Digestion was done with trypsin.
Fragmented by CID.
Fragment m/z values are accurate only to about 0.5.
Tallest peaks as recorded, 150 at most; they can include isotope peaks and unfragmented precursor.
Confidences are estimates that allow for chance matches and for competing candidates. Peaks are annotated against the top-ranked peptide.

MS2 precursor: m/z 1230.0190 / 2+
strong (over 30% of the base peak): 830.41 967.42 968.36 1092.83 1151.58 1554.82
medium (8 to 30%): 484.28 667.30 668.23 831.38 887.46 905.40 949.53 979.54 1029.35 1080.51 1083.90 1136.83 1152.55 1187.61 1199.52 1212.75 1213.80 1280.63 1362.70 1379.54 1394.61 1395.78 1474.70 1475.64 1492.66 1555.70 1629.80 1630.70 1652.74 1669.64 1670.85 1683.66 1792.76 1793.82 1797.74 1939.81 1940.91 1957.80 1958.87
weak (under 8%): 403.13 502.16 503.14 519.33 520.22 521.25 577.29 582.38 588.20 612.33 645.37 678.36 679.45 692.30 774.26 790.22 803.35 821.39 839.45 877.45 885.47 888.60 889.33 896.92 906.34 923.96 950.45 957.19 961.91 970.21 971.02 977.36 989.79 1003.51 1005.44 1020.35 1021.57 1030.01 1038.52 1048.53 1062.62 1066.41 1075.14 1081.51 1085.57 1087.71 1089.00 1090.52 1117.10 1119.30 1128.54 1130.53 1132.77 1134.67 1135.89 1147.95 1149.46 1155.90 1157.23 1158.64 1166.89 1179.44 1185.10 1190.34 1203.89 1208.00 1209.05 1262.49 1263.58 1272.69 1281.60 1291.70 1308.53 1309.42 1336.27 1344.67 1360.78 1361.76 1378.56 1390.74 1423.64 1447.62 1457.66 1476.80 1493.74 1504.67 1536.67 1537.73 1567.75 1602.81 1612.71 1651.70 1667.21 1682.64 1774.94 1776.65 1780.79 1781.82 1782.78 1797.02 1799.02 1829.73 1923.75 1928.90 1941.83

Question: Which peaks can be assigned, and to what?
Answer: 520.22 = y4+; 667.30 = y5+; 830.41 = y6+; 967.42 = y7+; 1080.51 = y8+; 1151.58 = y9+; 1280.63 = y10+; 1394.61 = y11+; 1554.82 = y12+; 1669.64 = y13+; 1797.74 = y14+; 1957.80 = y15+; 979.54 = y15++; 403.13 = b4+; 905.40 = b8+; 1179.44 = b10+; 1308.53 = b11+; 1379.54 = b12+; 1492.66 = b13+; 1629.80 = b14+; 1792.76 = b15+; 1939.81 = b16+; 1092.83 = b18++; 1263.58 = y10-NH3+; 1536.67 = y12-H2O+; 1651.70 = y13-H2O+; 1652.74 = y13-NH3+; 1780.79 = y14-NH3+; 484.28 = b5-H2O+; 887.46 = b8-H2O+; 1474.70 = b13-H2O+; 1612.71 = b14-NH3+; 877.45 = a8+; 668.23 = y5+ isotope; 831.38 = y6+ isotope; 888.60 = b8-H2O+ isotope; 906.34 = b8+ isotope; 968.36 = y7+ isotope; 1081.51 = y8+ isotope; 1152.55 = y9+ isotope; 1281.60 = y10+ isotope; 1309.42 = b11+ isotope; 1395.78 = y11+ isotope; 1493.74 = b13+ isotope; 1555.70 = y12+ isotope; 1630.70 = b14+ isotope; 1781.82 = y14-NH3+ isotope; 1793.82 = b15+ isotope; 1958.87 = y15+ isotope

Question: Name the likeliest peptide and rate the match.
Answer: MGTIVC(+57.02)QDC(+57.02)NEAIHYFEDEK
ID confidence: 99%
Could also be: none

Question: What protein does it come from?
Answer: Uncharacterized protein YkzW (ykzW, C0H410), residues 1 to 20.

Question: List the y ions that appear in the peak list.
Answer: y4, y5, y6, y7, y8, y9, y10, y11, y12, y13, y14 and y15.

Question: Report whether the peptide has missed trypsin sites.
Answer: None were missed.